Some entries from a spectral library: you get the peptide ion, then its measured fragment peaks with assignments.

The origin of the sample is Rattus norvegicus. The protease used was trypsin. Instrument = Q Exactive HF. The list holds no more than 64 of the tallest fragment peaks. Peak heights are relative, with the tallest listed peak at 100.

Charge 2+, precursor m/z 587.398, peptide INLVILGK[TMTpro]
110.071(23)
120.081(21)
136.076(8)
159.092(6)
171.076(4)
175.119(13)
183.113(5)
185.165(9) <internal LV-CO>
199.181(5) <internal IL-CO>
200.139(10) <a2>
211.108(8) <b2-NH3>
212.103(4)
213.160(11) <internal LV>
227.176(3) <internal IL>
228.134(100) <b2>
230.170(14)
233.180(4)
240.134(10)
268.128(3)
296.197(5)
305.214(20) <whole tag>
323.208(4) <b3-H2O>
323.225(40)
326.244(4) <internal LVI>
327.203(16) <internal NLV>
341.218(66) <b3>
345.217(4)
348.257(3)
388.288(6)
390.304(6)
395.265(8)
412.293(5) <a4>
418.299(22)
423.261(4) <b4-NH3>
440.286(20) <b4>
451.320(33) <y1>
454.303(5)
475.320(27)
492.346(3)
508.342(86) <y2>
564.404(3)
589.363(27)
621.426(66) <y3>
651.437(3)
672.400(9)
688.341(6)
690.408(5)
690.413(5)
732.419(4)
734.510(56) <y4>
833.578(13) <y5>
875.492(6)
912.471(4)
1081.631(8)
1153.670(13)
1173.775(3)
1234.689(5)
1266.756(8)
1394.795(9)
1634.903(4)
1791.999(4)
1800.995(4)
1954.076(4)
1958.089(4)
Confidence: firm

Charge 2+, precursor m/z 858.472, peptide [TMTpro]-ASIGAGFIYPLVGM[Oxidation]
110.071(4)
120.081(43) <F immonium>
136.076(18) <Y immonium>
159.076(9) <y2-CH4SO>
159.092(3)
166.053(14) <y1>
183.149(21) <internal PL-CO>
211.144(32) <internal PL>
223.075(21) <y2>
227.103(7)
230.170(6)
261.124(6) <internal YP>
305.214(6) <whole tag>
310.213(12) <internal PLV>
311.172(3)
322.143(15) <y3>
340.187(5)
348.257(5) <a1>
352.717(3)
367.234(4) <internal PLVG>
374.207(5) <internal IYP>
376.252(9) <b1>
388.288(4)
409.240(3)
434.257(4)
445.280(3)
451.320(19)
463.284(9) <b2>
468.281(6) <y5-CH4SO>
508.341(6)
522.357(4)
532.280(25) <y5>
548.373(4) <a3>
550.389(4)
558.357(3) <b3-H2O>
576.367(11) <b3>
597.320(8)
633.389(10) <b4>
647.405(3)
675.399(4)
695.343(5) <y6>
704.426(15) <b5>
710.405(13)
720.422(4)
761.448(65) <b6>
788.484(4)
817.474(11)
839.458(3)
880.521(24) <a7>
907.515(3)
908.516(100) <b7>
930.464(4)
956.542(4)
993.606(7) <a8>
1021.600(60) <b8>
1156.670(8) <a9>
1184.664(27) <b9>
1335.850(20)
1620.962(4)
1720.035(5)
1819.103(4)
1902.139(4)
1920.147(4)
2138.253(3)
Confidence: firm

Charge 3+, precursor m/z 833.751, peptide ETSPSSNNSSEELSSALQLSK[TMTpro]
136.076(7)
157.061(3)
157.133(3)
185.092(4) <internal SP>
197.128(3)
213.087(4) <b2-H2O>
214.155(3) <internal LQ-CO>
225.123(3)
228.098(4)
230.170(5)
242.150(10) <internal LQ>
254.114(3)
259.092(3) <internal EE>
300.119(6) <b3-H2O>
305.214(5) <whole tag>
318.130(3) <b3>
323.225(3)
388.288(4)
451.320(37) <y1>
537.349(3)
538.352(100) <y2>
587.242(3) <internal PSSNNS>
633.425(3) <y3-H2O>
648.353(7)
651.436(56) <y3>
761.484(10) <y4-H2O>
762.468(16) <y4-NH3>
779.495(27) <y4>
799.320(3) <b8-H2O>
803.316(3)
817.336(3) <b8>
842.452(3)
857.541(3)
886.350(5) <b9-H2O>
892.579(12) <y5>
904.364(5) <b9>
915.333(3)
932.359(11)
940.459(10)
963.617(3) <y6>
973.379(4) <b10-H2O>
991.395(3) <b10>
1019.388(4)
1045.444(6)
1102.423(4) <b11-H2O>
1114.459(4)
1120.439(9) <b11>
1132.476(4)
1137.681(3) <y8>
1183.484(3)
1201.496(3)
1214.446(5)
1231.465(13) <b12-H2O>
1249.482(33) <b12>
1272.532(4)
1344.549(5) <b13-H2O>
1362.567(8) <b13>
1403.751(9)
1431.585(4) <b14-H2O>
1516.836(4)
1621.825(4)
1679.900(3)
2005.957(4)
2069.958(5)
Confidence: firm

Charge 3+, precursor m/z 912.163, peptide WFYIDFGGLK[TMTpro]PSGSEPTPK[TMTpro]
120.081(8) <F immonium>
136.076(16) <Y immonium>
159.092(16) <W immonium>
170.060(5)
171.113(4) <internal GL>
199.108(4) <internal PT>
230.170(9)
234.128(12)
249.160(10)
261.139(7)
283.144(6) <internal FY-CO>
289.133(24)
305.214(18) <whole tag>
306.160(53) <a2>
311.139(7) <internal FY>
317.128(8)
334.155(57) <b2>
388.288(24)
392.181(9) <internal YID>
449.182(4)
451.320(9) <y1>
452.197(8)
458.188(5) <internal PSGSE>
461.304(6)
480.192(5)
497.218(25) <b3>
539.251(4) <internal FYID>
547.370(7)
548.373(100) <y2>
603.415(9) <internal GLK[TMTpro]>
649.421(7) <y3>
660.437(25) <internal GGLK[TMTpro]>
708.303(5)
728.463(5) <y4-H2O>
745.471(4)
746.473(63) <y4>
807.505(18)
857.505(5) <y5-H2O>
890.490(5)
894.536(5) <y12-H2O++>
922.531(26)
962.549(4) <y6>
1019.570(9) <y7>
1035.616(12)
1047.531(5)
1106.605(6) <y8>
1117.619(5)
1185.643(8) <y9-H2O>
1198.679(11)
1203.654(63) <y9>
1379.714(4)
1479.837(5)
1531.829(4) <b10>
1635.955(24) <y10>
1706.964(6)
1749.031(9) <y11>
1805.059(10)
1845.065(6) <y13-H2O>
1862.080(26)
1969.057(4)
2009.150(15)
2124.177(20)
2237.260(8)
2400.324(6)
Confidence: firm

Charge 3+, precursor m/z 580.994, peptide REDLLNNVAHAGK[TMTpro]
110.071(100) <H immonium>
136.076(9)
166.061(2)
175.119(2)
181.108(9) <internal AH-CO>
192.077(2)
209.103(16) <internal AH>
229.093(3) <internal NN>
230.170(7)
280.140(2) <internal AHA>
305.214(7) <whole tag>
323.225(10)
350.216(3)
384.151(2) <b3-NH3>
388.289(4)
401.178(14) <b3>
440.283(3)
451.320(14) <y1>
468.278(8)
508.341(50) <y2>
514.262(16) <b4>
553.367(3)
556.300(2)
558.312(2)
560.316(5)
564.357(4)
579.379(73) <y3>
588.379(2)
599.351(2) <a5>
627.346(21) <b5>
644.372(2)
713.394(2) <a6>
716.437(45) <y4>
724.362(3) <b6-NH3>
741.389(36) <b6>
787.474(17) <y5>
810.408(3)
827.436(12) <a7>
838.404(13) <b7-NH3>
855.431(81) <b7>
909.478(7)
926.505(30) <a8>
937.475(5) <b8-NH3>
953.517(2)
954.500(28) <b8>
980.517(3)
997.542(42) <a9>
1008.510(9) <b9-NH3>
1025.537(72) <b9>
1134.601(8) <a10>
1145.570(3) <b10-NH3>
1162.595(14) <b10>
1205.639(4) <a11>
1233.633(6) <b11>
1290.654(3) <b12>
1308.671(2)
1436.763(2)
1511.806(4)
1550.803(2)
1567.825(10)
1585.848(27)
1723.945(2)
1740.964(8) <precursor>
1919.056(2)
Confidence: firm